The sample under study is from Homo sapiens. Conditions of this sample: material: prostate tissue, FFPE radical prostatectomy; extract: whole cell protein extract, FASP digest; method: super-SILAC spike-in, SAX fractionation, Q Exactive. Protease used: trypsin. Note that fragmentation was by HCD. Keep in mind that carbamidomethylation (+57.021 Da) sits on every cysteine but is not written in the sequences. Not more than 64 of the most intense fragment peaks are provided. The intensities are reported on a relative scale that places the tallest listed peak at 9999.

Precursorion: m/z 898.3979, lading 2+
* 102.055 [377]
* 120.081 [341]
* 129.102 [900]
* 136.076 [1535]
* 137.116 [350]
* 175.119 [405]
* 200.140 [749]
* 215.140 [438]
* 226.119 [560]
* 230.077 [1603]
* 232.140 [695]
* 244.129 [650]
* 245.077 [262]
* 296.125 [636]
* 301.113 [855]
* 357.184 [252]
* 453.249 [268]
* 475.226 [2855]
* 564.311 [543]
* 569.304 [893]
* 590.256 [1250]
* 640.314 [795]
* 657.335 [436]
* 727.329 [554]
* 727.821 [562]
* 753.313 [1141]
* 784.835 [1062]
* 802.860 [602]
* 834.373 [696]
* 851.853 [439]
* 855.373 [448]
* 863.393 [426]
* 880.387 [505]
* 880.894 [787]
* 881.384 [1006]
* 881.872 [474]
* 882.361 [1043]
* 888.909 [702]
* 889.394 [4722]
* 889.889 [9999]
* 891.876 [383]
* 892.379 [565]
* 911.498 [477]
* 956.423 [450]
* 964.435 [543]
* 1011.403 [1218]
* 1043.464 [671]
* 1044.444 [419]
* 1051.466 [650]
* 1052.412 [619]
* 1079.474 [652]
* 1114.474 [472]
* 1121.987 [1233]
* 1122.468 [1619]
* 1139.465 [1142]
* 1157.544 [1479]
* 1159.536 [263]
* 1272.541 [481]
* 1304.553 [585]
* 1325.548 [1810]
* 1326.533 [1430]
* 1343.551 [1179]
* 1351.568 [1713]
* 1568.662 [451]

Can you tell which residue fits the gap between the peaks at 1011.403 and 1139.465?
The interval measures 128.062 and matches glutamine (Q), residue mass 128.059.

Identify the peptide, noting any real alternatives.
QVDKWQEEYN(+0.98)GGEGR - very high

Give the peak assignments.
imm E (102.055), imm Y (136.076), y1 (175.119), a2 (200.140), int(N(+0.98)GG) (230.077), y2 (232.140), int(DK) (244.129), int(GGEG) (301.113), b4-H2O (453.249), y5 (475.226), y6 (590.256), b5-NH3 (640.314), b5 (657.335), y12++ (727.329), y7 (753.313), y13++ (784.835), y14++ (834.373), y8 (882.361), prec-H2O++ (889.394), prec-NH3++ (889.889), y9 (1011.403), b8 (1043.464), y10 (1139.465), b10-NH3 (1304.553), y11 (1325.548), y13 (1568.662)

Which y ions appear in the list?
y1, y2, y5, y6, y7, y8, y9, y10, y11, y12, y13 and y14.

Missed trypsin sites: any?
Yes, 1: after K4.